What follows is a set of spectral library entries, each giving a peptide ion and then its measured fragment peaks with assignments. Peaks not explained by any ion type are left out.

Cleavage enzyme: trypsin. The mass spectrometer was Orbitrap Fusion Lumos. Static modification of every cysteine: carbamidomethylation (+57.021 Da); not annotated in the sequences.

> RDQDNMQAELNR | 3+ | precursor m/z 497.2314
101.071|61 <immonium Q>
102.055|18 <immonium E>
104.053|205 <immonium M>
112.087|14 <immonium R-NH3>
158.092|15 <y1-NH3>
173.092|19 <internal-AE-CO>
175.119|94 <y1>
201.087|30 <internal-AE>
228.134|10 <internal-LN>
230.077|16 <internal-DN>
255.108|31 <b2-NH3>
258.113|11 <b4++>
260.106|25 <internal-MQ>
272.135|126 <b2>
289.161|82 <y2>
306.620|18 <b5-NH3++>
385.218|39 <y3-NH3>
400.193|71 <b3>
402.245|264 <y3>
513.277|42 <y4-H2O>
515.220|302 <b4>
531.288|267 <y4>
585.300|37 <y5-NH3>
601.267|32 <b10++>
602.325|876 <y5>
611.251|20 <b5-H2O>
612.233|86 <b5-NH3>
629.262|999 <b5>
712.375|39 <y6-H2O>
713.358|258 <y6-NH3>
730.383|281 <y6>
732.305|179 <a6>
742.292|13 <b6-H2O>
743.279|45 <b6-NH3>
760.303|339 <b6>
860.363|23 <a7>
861.415|31 <y7>
871.334|75 <b7-NH3>
888.361|80 <b7>
959.399|42 <b8>
1088.444|12 <b9>
How sure: 99%